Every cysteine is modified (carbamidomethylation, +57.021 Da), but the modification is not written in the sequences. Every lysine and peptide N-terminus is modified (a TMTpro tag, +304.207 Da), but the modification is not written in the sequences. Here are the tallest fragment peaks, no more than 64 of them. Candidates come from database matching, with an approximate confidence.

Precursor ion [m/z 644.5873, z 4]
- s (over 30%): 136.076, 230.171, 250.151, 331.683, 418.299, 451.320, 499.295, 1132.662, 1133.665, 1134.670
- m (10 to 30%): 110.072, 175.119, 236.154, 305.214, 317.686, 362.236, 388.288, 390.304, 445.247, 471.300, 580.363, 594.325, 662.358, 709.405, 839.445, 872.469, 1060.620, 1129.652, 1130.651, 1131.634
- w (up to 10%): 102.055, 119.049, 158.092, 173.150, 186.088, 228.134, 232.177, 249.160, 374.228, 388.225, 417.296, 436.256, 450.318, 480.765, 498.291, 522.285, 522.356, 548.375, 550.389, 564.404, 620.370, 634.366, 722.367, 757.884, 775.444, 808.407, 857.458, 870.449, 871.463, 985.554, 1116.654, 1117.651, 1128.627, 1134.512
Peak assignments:
175.119	y1
722.367	y9^2+
757.884	y10^2+
808.407	y11^2+
362.236	b1
499.295	b2
250.151	b2^2+
662.358	b3
331.683	b3^2+
775.444	b4
388.225	b4^2+
445.247	b5^2+
480.765	b6^2+
158.092	y1-NH3
522.285	b7-H2O^2+
471.300	a2
634.366	a3
186.088	internal NA
228.134	internal LN
102.055	immonium E
110.072	immonium H
136.076	immonium Y
305.214	tag ion
Top hit: GHYLNATAGTCEEM[+15.9949]IKR (tentative) or GHYLNATAGTCEEM[+15.9949]LKR (tentative)
These differ only by I and L, which have the same mass.

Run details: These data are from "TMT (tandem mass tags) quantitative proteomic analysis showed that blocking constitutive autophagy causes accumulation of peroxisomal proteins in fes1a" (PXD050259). The sample material stems from Arabidopsis thaliana. Recorded for this sample: material: seedlings; medium: MS solid medium. The digestion used trypsin. Acquisition: HCD on Q Exactive HF.